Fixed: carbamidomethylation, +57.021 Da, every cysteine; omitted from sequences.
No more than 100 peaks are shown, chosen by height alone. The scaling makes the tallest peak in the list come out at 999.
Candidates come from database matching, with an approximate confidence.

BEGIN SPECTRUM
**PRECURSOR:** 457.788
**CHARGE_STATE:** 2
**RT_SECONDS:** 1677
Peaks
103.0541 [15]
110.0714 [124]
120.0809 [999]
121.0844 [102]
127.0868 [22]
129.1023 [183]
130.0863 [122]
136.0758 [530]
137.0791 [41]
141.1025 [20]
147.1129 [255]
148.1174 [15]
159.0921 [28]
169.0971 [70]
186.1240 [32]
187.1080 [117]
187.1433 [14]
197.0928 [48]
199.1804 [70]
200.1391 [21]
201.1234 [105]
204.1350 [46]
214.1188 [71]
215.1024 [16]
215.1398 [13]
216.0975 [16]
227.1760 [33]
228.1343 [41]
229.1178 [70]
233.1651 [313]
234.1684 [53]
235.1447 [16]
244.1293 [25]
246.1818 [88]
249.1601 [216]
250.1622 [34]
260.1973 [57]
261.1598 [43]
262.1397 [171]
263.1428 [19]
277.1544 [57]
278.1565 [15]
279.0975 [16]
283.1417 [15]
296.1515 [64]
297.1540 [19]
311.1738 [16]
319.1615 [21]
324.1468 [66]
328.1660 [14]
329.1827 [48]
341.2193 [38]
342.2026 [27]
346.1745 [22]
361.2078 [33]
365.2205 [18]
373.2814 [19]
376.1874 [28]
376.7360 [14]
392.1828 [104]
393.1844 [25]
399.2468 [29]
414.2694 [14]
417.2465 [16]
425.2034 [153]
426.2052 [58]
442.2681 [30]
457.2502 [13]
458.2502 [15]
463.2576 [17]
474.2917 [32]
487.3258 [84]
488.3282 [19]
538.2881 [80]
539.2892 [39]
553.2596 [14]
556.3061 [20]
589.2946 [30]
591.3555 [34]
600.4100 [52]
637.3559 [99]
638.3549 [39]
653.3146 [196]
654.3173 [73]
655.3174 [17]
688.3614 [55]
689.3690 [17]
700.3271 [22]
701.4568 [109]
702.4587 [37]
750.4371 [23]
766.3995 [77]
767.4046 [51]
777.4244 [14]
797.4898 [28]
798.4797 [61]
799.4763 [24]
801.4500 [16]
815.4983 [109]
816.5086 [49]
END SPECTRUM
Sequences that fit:
1. VNTINLLK (99%)
Chemical formula: C41H75N11O12
Calculated monoisotopic mass: 913.5597 Da
Bond coverage: 7 of 7
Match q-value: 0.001
Order not fixed by the main ion series: none
Peak annotations:
| m/z | ion |
|---|---|
| 147.1129 | y1 |
| 260.1973 | y2 |
| 373.2814 | y3 |
| 487.3258 | y4 |
| 600.4100 | y5 |
| 701.4568 | y6 |
| 815.4983 | y7 |
| 214.1188 | b2 |
| 129.1023 | y1-H2O |
| 130.0863 | y1-NH3 |
| 797.4898 | y7-H2O |
| 798.4797 | y7-NH3 |
| 399.2468 | y7-H2O++ |
| 197.0928 | b2-NH3 |
| 186.1240 | a2 |
| 148.1174 | y1 isotope |
| 488.3282 | y4 isotope |
| 702.4587 | y6 isotope |
| 799.4763 | y7-NH3 isotope |
| 816.5086 | y7 isotope |

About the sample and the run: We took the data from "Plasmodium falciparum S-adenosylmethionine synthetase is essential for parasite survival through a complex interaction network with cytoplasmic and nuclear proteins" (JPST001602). The study characterises S-adenosylmethionine synthetase (PfSAMS) of Plasmodium falciparum with a conditional knockdown and proximity-dependent biotin identification (BioID). Parasite lines expressing PfSAMS fused to GFP-BirA were biotin-labelled, and biotinylated proteins from schizonts or gametocytes were enriched on streptavidin and compared with controls to define the PfSAMS interaction network. Recorded for this sample: organism: Plasmodium falciparum; strain: NF54; extract: streptavidin pull-down of biotinylated proteins; method: nanoLC-MS/MS Orbitrap Exploris 480 DDA positive mode. Digestion: trypsin. Fragmentation by HCD.